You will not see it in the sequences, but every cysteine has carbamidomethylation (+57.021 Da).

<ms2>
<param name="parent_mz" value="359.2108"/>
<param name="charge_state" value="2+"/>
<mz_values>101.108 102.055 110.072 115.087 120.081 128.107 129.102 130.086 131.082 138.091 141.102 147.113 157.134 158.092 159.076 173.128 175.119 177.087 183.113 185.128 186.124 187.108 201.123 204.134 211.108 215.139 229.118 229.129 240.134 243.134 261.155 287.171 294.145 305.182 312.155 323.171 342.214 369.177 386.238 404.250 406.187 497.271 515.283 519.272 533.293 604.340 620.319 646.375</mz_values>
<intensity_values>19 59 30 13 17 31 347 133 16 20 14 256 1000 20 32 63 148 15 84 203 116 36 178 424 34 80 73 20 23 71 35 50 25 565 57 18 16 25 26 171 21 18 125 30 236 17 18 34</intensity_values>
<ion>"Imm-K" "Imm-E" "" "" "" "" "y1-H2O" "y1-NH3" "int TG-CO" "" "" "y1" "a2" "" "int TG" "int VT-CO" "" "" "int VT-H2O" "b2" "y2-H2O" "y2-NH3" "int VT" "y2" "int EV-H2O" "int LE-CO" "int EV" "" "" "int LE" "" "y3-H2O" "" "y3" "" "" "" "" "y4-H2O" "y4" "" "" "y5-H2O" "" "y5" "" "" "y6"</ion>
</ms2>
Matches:
* ALEVTGK (prob. 99%)
Mods: none; Elemental formula: C31H56N8O11; Monoisotopic mass: 716.4069 Da; Bonds covered: 6 of 6; Protein's organism: Rattus norvegicus; Neutral mass: 716.407 Da; Order not fixed by the main ion series: none

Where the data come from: The material is from Rattus norvegicus. Conditions of this sample: method: nanoLC-MS/MS, data-dependent acquisition, label-free. Proteins were proteolysed with trypsin.